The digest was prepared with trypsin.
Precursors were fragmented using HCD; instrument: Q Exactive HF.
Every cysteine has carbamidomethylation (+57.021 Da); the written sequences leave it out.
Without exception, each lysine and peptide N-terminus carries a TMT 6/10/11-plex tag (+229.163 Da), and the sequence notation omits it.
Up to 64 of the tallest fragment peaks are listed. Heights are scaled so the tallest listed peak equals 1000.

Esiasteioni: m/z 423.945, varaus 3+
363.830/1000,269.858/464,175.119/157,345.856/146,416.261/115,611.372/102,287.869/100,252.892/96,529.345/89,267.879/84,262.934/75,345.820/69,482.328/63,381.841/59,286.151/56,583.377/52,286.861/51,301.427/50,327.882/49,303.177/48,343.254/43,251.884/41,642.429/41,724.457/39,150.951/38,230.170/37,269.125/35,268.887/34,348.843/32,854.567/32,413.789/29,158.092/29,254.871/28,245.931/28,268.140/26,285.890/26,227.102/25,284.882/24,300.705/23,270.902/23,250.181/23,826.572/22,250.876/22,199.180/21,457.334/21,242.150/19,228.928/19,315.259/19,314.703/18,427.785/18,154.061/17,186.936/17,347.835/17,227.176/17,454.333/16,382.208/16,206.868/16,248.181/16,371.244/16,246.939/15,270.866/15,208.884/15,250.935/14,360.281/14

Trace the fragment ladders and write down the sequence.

Precursor m/z = 423.945, charge = 3+, neutral mass = 1268.813 Da.

Stepping through the y ions from the C-terminus, beginning from water plus a proton (19.018):
y1 175.119: +156.101 = R
y2 303.177: +128.058 = Q
y3 416.261: +113.084 = L/I
y4 529.345: +113.084 = L/I
y5 642.429: +113.084 = L/I
Going from the last y ion to the whole peptide (MH+): 627.39 = residues left unassigned

b fragments, read from the N-terminus, starting with one proton (1.007):
b1 343.254: +342.247 = L/I with the terminal +229.16
b? 854.567: +511.313 = residues left unassigned
The gap from the last b ion to the whole peptide (MH+, less water) is 397.24, which corresponds to residues left unassigned

The complement of y 642.429 lies 285.14 from b 343.254: tentatively E + R, or V + W, order unknown

What the steps support is L(285.14 Da)LLLQR; they leave the rest open. I and L are not distinguished.

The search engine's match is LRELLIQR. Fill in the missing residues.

285.14 Da is RE, whose residues add up to 285.144.
Total: 1268.813 Da calculated, 1268.813 Da from the precursor.

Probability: 0.99
Fragment annotation:
- 158.092: y1-NH3
- 175.119: y1
- 230.170: intact tag
- 250.181: b2²⁺
- 286.151: y2-NH3
- 303.177: y2
- 314.703: b3²⁺
- 315.259: a1
- 343.254: b1
- 371.244: b4²⁺
- 416.261: y3
- 427.785: b5²⁺
- 482.328: b2-NH3
- 529.345: y4
- 611.372: b3-NH3
- 642.429: y5
- 724.457: b4-NH3
- 826.572: a5
- 854.567: b5